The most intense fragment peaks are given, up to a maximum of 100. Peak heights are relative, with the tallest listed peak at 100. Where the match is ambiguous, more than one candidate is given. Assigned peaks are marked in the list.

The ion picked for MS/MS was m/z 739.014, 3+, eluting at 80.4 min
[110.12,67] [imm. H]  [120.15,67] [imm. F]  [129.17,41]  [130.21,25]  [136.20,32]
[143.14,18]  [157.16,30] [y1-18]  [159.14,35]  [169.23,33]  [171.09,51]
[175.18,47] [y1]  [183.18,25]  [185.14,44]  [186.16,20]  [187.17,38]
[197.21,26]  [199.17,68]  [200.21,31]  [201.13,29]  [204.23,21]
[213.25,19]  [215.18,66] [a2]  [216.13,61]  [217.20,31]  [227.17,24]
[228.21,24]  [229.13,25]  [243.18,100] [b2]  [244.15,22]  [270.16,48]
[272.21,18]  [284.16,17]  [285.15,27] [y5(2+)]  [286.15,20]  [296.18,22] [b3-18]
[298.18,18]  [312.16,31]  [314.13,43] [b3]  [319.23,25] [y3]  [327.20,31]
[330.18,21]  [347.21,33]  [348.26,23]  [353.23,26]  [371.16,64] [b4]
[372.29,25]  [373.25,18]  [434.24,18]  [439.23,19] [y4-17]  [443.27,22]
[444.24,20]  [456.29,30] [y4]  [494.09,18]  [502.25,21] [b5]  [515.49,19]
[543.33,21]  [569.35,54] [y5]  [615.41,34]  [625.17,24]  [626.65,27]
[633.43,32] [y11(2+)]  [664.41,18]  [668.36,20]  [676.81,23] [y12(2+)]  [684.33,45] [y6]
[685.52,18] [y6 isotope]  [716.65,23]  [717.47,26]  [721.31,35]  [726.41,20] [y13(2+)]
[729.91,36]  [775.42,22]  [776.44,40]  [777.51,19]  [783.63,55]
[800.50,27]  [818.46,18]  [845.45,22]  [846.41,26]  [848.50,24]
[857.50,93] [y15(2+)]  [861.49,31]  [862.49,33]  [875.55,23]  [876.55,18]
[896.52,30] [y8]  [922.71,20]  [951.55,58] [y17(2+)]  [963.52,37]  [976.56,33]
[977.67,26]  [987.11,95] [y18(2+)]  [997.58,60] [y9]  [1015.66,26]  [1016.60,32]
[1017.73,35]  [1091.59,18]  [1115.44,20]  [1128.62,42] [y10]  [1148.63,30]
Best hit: (+26)-TDAGMFDVSHMTIVDLHGSR (confidence 0.85)
Mods: an acetaldehyde adduct on the N-terminus
Backbone bonds with an ion: 15 of 19
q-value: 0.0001
Precursor neutral mass: 2214.020 Da
Stretches of unproven order: T1-D2, F6-D7, I13-V14, G18-S19

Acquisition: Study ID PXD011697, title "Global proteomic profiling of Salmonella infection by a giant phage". Taxon: Salmonella phage SPN3US. Sample details: material: cells; medium: M9CA medium with glucose. The enzyme used for digestion was trypsin. For these measurements the instrument was Orbitrap Fusion Lumos. Fragments were measured at unit resolution, so match them within 0.5 m/z.